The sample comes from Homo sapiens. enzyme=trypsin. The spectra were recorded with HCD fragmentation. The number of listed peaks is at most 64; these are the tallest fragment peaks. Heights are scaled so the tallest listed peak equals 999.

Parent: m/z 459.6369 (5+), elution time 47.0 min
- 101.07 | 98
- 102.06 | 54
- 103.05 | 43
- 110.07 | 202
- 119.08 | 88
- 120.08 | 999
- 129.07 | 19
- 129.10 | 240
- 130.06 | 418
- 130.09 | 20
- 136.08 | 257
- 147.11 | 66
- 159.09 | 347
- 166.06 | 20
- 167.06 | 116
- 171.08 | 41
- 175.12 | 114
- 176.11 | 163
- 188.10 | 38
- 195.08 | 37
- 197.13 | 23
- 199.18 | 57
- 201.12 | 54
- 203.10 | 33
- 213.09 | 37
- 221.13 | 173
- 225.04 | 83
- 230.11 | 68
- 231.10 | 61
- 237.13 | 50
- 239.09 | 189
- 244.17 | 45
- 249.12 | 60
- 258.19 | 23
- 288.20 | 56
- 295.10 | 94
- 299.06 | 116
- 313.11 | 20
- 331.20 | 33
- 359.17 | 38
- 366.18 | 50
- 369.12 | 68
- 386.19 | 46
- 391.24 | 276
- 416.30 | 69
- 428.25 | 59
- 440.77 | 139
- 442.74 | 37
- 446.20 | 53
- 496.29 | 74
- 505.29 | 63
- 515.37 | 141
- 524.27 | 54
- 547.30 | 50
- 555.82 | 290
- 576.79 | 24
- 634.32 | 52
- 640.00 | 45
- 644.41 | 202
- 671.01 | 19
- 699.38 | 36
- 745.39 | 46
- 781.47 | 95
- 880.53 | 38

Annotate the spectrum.
y1 175.12, y2 288.20, y3 416.30, y4 515.37, y4(2+) 258.19, y5 644.41, y6 781.47, y6(2+) 391.24, y7 880.53, y7(2+) 440.77, y8(2+) 505.29, y9(2+) 555.82, y11(2+) 699.38, y13(3+) 547.30, y15(3+) 640.00, b2 249.12, y8-H2O(2+) 496.29, b3-H2O 359.17, a2 221.13, int. TE-CO 203.10, int. TE-H2O 213.09, int. TQ 230.11, int. TE 231.10, int. VH 237.13, int. EVH 366.18, immonium Q 101.07, immonium E 102.06, immonium H 110.07, immonium F 120.08, immonium Y 136.08, immonium W 159.09

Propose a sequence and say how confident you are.
FTQYDKNTWTEVHEVKLR [firm]

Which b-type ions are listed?
b2.

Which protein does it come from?
L-amino-acid oxidase (IL4I1, Q96RQ9), residues 138 to 155.

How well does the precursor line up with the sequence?
Theory gives m/z 459.6371; the error is then -0.4 ppm.

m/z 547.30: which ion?
At m/z 547.30 the ion is y13(3+), which denotes the last 13 residues (KNTWTEVHEVKLR), charge 3+.